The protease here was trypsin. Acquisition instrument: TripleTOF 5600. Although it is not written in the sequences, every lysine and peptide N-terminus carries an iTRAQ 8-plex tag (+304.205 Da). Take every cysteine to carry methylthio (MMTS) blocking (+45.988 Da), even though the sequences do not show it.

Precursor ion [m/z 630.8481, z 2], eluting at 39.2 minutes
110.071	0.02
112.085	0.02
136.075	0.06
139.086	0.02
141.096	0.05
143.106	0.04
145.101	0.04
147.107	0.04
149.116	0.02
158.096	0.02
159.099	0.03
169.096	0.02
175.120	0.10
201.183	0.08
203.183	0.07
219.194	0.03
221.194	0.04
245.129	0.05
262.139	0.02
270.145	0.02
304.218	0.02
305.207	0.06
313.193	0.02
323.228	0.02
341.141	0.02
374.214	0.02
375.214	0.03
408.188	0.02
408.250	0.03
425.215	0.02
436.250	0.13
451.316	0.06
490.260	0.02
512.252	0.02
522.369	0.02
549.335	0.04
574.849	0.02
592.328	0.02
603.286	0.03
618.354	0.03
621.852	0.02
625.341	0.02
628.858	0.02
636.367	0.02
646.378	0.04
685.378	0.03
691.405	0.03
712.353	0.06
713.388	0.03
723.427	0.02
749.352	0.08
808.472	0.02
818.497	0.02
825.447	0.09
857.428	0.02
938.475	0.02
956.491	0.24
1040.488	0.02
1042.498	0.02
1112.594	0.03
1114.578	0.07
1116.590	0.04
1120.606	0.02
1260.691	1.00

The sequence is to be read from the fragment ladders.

A neutral mass of 1259.682 Da follows from the precursor at m/z 630.8481 with charge 2+.

y ladder from the C-terminus, baseline water + proton = 19.018:
y1 175.120: +156.102 = R
y3 425.215: +250.095 = possibly S + Y
y4 512.252: +87.037 = S
y5 625.341: +113.089 = L/I
y7 825.447: +200.106 = possibly L/I + S, or T + V
From the final y ion to the full peptide (MH+): 435.24 = M with the terminal +304.21

Starting from a proton (1.007), the b series reads from the N-terminus:
b1 436.250: +435.243 = M with the terminal +304.21
b2 549.335: +113.085 = L/I
b3 636.367: +87.032 = S

These singly charged ions give only part of the sequence: MLSLS[250.095 Da]R. Mass does not tell L from I, so L stands for either.

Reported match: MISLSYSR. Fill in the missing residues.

YS weighs 250.095, for the gap of 250.095.
The whole peptide comes to 1259.685 Da, against 1259.682 measured.

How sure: confident, 99%
Peak assignments: 175.120 = y1, 425.215 = y3, 512.252 = y4, 625.341 = y5, 712.353 = y6, 825.447 = y7, 436.250 = b1, 549.335 = b2, 636.367 = b3, 158.096 = y1-17, 245.129 = y2-17, 408.188 = y3-17, 618.354 = b3-18, 408.250 = a1, 621.852 = p-18^2+, 1260.691 = p, 112.085 = imm. R-17, 136.075 = imm. Y